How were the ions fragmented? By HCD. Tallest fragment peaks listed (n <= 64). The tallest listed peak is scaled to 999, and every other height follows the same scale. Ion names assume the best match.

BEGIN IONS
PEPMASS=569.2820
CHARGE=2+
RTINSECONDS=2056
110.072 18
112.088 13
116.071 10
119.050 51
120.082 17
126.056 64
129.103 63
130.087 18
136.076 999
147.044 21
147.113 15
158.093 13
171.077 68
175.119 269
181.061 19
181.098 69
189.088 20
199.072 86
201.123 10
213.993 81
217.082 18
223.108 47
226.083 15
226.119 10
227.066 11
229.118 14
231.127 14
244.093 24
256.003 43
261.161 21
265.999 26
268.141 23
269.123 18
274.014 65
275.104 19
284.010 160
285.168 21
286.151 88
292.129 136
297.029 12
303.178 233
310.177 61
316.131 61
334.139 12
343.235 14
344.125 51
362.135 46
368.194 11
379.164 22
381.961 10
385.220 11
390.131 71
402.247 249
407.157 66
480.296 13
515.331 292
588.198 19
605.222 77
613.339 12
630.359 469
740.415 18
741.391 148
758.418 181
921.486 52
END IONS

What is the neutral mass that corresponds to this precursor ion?
With 1.00728 as the proton mass, (m/z − 1.00728) × 2 = 1136.549 Da.

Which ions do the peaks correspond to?
y1 +R 175.119; y2 +Q 303.178; y3 +V 402.247; y4 +L 515.331; y5 +D 630.359; y6 +Q 758.418; y7 +Y 921.486; b2 +ES 217.082; y1-NH3 158.093; y2-H2O 285.168; y2-NH3 286.151; y3-NH3 385.220; y6-NH3 741.391; b2-H2O 199.072; b3-H2O 362.135; b5-H2O 605.222; a2 189.088; int. DL-CO 201.123; int. DL 229.118; int. QD 244.093; int. YQ 292.129; int. SYQ 379.164; int. YQD 407.157; immonium R-NH3 112.088; immonium Y 136.076

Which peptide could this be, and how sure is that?
- ESYQDLVQR (99%)

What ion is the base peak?
Peak at m/z 136.076, assigned immonium Y: the immonium ion of tyrosine.

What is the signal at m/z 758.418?
That's y6 at m/z 758.418, in other words the last 6 residues (QDLVQR), charge 1+.

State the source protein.
6-phosphofructo-2-kinase/fructose-2,6-bisphosphatase 2 (PFKFB2, O60825), residues 364 to 372 (other genes whose proteins hold it: 1).